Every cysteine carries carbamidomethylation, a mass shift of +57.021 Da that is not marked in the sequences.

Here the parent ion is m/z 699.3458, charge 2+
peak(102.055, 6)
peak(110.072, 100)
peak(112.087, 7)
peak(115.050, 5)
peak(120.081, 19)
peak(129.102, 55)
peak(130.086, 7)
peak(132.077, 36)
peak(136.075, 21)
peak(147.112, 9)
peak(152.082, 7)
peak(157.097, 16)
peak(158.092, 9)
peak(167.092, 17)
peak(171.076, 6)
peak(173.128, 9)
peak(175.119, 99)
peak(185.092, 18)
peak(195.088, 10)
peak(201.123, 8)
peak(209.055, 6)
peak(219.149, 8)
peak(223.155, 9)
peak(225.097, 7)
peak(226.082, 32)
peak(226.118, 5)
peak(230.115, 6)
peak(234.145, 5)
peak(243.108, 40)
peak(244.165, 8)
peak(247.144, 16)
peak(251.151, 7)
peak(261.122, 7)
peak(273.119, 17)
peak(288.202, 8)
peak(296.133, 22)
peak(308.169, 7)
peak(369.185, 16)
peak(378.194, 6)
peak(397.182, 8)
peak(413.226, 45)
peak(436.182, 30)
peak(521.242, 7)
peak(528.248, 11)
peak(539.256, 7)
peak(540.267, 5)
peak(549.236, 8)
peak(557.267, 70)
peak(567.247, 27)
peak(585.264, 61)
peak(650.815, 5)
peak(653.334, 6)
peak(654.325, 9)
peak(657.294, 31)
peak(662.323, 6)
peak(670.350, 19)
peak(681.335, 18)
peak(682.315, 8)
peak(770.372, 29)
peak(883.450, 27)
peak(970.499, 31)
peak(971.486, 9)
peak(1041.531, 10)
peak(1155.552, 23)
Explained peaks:
102.055: immonium E
110.072: immonium H
112.087: immonium R-NH3
158.092: y1-NH3+
175.119: y1+
225.097: b2-H2O+
226.082: b2-NH3+
243.108: b2+
273.119: int NAS
413.226: y3+
528.248: y4+
657.294: y5+
770.372: y6+
883.450: y7+
970.499: y8+
1041.531: y9+
First choice: NQNASLIEDHTR 0.99
Molecular formula: C56H92N20O22
Mass error: +5.4 ppm
Matched intensity: 42%
Bond coverage: 9 of 11
Protein match: Spindle pole body component (NCU04535, Q7RY29)
Location: 714-725
Taxon: Neurospora crassa
Neutral mass: 1396.677 Da

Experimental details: Species of origin: Neurospora crassa. The sample: strain: FGSC 2489; genotype: wild type; medium: Vogel's salts, pre-grown on 2% sucrose; treatment: glucomannodextrins; dose: 2 mM; time: 2 minute. Digestion was done with trypsin. These spectra were measured on Q Exactive.